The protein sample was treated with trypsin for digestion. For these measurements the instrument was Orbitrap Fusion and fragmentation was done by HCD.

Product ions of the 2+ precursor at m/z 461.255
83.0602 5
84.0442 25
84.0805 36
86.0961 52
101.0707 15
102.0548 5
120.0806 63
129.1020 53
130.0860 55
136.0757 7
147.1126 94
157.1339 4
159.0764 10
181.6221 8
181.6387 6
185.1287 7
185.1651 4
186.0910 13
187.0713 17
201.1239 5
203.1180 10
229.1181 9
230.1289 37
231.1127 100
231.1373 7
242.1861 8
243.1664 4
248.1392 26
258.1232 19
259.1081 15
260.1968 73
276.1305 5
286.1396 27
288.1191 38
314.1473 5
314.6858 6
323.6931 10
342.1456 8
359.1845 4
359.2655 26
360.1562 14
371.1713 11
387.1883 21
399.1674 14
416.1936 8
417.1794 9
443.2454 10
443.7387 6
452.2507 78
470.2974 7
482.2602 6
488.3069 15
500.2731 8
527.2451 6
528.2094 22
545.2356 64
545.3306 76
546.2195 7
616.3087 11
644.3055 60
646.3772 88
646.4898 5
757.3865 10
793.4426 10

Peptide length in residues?
Length: 8 residues.

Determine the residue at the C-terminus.
Lysine (K)

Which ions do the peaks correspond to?
y1 at 147.1126, y2 at 260.1968, y3 at 359.2655, y4 at 488.3069, y5 at 545.3306, y6 at 646.3772, y6^2 at 323.6931, y7 at 793.4426, b2 at 276.1305, y1-H2O at 129.1020, y1-NH3 at 130.0860, y2-H2O at 242.1861, y2-NH3 at 243.1664, y4-H2O at 470.2974, y6-H2O^2 at 314.6858, b2-H2O at 258.1232, b2-NH3 at 259.1081, b3-NH3 at 360.1562, b4-H2O at 416.1936, b4-NH3 at 417.1794, b5-H2O at 545.2356, b5-NH3 at 546.2195, b6-H2O at 644.3055, b7-H2O at 757.3865, a1 at 101.0707, a2 at 248.1392, parent-H2O^2 at 452.2507, int(TG) at 159.0764, int(GE) at 187.0713, int(EV-CO) at 201.1239, int(EV) at 229.1181, int(GEV) at 286.1396, int(TGE) at 288.1191, int(TGEV) at 387.1883, immonium E-H2O at 84.0442, immonium K-NH3 at 84.0805, immonium L/I at 86.0961, immonium E at 102.0548, immonium F at 120.0806

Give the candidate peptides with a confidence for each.
QFTGEVLK 0.99

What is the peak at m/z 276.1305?
The identity of the m/z 276.1305 peak is b2: the first 2 residues (QF), charge 1+.